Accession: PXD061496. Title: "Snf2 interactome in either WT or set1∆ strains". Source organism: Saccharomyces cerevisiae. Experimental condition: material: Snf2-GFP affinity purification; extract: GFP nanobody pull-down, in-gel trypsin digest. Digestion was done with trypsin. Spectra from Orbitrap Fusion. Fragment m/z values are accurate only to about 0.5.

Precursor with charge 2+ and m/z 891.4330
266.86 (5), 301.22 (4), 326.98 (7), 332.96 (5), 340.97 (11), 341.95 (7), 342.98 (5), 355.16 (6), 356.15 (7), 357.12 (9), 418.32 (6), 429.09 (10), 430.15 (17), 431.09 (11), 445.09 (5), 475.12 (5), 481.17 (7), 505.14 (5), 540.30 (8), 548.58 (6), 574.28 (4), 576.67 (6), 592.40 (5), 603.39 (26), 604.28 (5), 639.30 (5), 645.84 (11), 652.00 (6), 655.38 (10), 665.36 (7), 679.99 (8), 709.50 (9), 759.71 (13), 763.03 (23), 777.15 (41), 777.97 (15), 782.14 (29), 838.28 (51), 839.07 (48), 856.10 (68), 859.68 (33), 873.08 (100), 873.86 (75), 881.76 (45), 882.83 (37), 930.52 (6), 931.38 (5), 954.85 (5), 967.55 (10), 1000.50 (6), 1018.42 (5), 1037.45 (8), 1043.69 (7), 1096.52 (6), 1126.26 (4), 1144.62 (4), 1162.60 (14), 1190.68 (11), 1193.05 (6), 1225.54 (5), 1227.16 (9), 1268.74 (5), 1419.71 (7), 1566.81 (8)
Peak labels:
y4	540.30
b6-H2O	574.28
b6	592.40
y7	930.52
b9	967.55
y8	1043.69
b10-H2O	1096.52
y9	1190.68
b11-NH3	1225.54
y12	1419.71
y13	1566.81
Matches: {"SKFGGDFLDFQVHER": "90%"}
Mods: none | Bonds covered: 7 of 14 | Source protein: Actin-related protein 7 (ARP7, Q12406) | Residues: 182-196 | Taxon: Saccharomyces cerevisiae | Measured neutral mass: 1780.851 Da | Order not shown by the fragments: S1-K2, G4-D6, F10-Q11, V12-R15